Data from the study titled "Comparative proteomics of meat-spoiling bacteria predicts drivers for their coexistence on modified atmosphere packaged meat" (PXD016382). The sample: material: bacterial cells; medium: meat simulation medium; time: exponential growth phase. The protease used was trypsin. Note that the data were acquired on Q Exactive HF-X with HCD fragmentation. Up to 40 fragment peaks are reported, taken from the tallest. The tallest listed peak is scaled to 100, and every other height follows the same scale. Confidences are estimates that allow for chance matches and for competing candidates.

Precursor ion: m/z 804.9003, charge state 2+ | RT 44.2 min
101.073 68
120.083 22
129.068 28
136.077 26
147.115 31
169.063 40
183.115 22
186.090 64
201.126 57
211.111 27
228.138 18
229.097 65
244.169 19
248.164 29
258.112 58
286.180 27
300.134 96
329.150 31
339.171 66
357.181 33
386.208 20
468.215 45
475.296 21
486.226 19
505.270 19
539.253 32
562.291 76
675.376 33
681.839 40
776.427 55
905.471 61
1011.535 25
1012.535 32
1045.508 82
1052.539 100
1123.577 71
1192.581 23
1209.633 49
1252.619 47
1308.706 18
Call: EVQEAFETLGTEQK (0.99)
Chemical formula: C69H109N17O27 | Calculated mass: 1607.7679 Da | Error: +11.3 ppm | Share of listed intensity explained: 61% | Bonds covered: 9 of 13 | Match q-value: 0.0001
Explained peaks:
101.07  immonium Q
120.08  immonium F
147.12  y1
201.13  a2
211.11  b2-18
228.14  int(VQ)
258.11  int(QE)
329.15  int(QEA)
339.17  b3-18
357.18  b3
386.21  y3-18
468.22  b4-18
486.23  b4
505.27  y4
539.25  b5-18
562.29  y5
675.38  y6
681.84  y12-18^2
776.43  y7
905.47  y8
1052.54  y9
1123.58  y10
1252.62  y11